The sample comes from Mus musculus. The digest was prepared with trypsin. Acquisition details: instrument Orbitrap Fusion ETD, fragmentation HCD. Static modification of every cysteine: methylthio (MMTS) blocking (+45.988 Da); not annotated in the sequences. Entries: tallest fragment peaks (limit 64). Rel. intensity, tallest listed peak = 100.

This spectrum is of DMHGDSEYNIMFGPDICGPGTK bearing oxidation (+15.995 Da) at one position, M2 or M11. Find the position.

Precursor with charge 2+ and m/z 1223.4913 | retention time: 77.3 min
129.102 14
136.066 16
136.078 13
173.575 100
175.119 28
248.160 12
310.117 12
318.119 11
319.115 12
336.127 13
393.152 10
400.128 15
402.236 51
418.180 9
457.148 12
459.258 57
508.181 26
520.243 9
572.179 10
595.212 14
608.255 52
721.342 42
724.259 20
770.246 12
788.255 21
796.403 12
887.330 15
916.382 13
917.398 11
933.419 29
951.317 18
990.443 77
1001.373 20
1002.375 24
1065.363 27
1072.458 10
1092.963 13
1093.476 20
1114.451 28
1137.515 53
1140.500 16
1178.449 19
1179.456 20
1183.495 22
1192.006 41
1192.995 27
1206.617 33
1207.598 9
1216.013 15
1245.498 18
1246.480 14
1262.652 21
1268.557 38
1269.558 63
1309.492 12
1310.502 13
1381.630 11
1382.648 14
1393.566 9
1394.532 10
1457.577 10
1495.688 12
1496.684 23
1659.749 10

Localized to M2: DM(ox)HGDSEYNIMFGPDICGPGTK. There is a fit between b7+ at 788.255, b9+ at 1065.363 and y12+ at 1268.557 and M2, and none between b7+ at 788.255, b9+ at 1065.363 and y12+ at 1268.557 and M11.

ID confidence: confident
Assignments:
  248.160 y2+
  402.236 y4+
  459.258 y5+
  608.255 y6+
  721.342 y7+
  933.419 y9+
  990.443 y10+
  1137.515 y11+
  1268.557 y12+
  1381.630 y13+
  1495.688 y14+
  400.128 b3+
  457.148 b4+
  572.179 b5+
  788.255 b7+
  951.317 b8+
  1065.363 b9+
  1178.449 b10+
  1309.492 b11+
  129.102 y1-H2O+
  916.382 y9-NH3+
  393.152 b4-CH4SO+
  508.181 b5-CH4SO+
  595.212 b6-CH4SO+
  724.259 b7-CH4SO+
  770.246 b7-H2O+
  1114.451 b10-CH4SO+
  310.117 internal HGD
  520.243 internal EYNI
  136.078 imm Y
  1179.456 b10+ M+1
  1310.502 b11+ M+1